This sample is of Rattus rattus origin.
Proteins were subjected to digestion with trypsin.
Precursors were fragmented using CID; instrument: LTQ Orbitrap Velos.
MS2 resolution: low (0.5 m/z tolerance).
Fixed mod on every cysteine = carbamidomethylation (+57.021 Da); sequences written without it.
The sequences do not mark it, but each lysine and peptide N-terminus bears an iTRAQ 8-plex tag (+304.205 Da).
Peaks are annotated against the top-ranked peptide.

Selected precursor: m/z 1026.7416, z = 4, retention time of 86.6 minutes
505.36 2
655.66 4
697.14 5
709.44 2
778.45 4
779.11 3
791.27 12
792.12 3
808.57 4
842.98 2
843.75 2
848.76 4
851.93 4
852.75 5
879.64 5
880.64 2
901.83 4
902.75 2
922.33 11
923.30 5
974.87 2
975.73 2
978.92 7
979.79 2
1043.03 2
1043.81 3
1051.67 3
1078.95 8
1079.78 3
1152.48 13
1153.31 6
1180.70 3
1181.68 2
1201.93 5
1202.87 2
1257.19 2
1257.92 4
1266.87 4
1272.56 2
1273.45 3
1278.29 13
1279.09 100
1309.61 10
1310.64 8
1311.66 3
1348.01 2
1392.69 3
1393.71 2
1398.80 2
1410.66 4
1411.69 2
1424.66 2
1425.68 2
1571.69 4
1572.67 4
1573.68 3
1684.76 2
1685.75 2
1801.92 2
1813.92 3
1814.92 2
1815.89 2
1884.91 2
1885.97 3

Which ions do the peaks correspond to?
505.36 b2; 709.44 b4; 791.27 y13^2; 808.57 b5; 879.64 b6; 880.64 b6 M+1; 922.33 y15^2; 1051.67 b8; 1078.95 y18^2; 1152.48 y19^2; 1180.70 b9; 1181.68 b9 M+1; 1201.93 y20^2; 1278.29 b31^3; 1309.61 b10; 1310.64 b10 M+1; 1392.69 b11-H2O; 1393.71 b11-H2O M+1; 1410.66 b11; 1411.69 b11 M+1; 1801.92 b14

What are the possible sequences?
TVGM[+15.9949]VAGDEETYEVFAELFDPVIQERHNGYDPR
Chance of being right: 0.99

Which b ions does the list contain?
b2, b4, b5, b6, b8, b9, b10, b11, b14 and b31.

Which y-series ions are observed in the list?
y13, y15, y18, y19 and y20.

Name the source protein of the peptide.
Creatine kinase U-type, mitochondrial (Ckmt1, P25809, Rattus norvegicus), residues 105 to 137.

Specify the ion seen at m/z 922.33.
mz=922.33; ion=y15^2; description=the last 15 residues (FDPVIQERHNGYDPR), charge 2+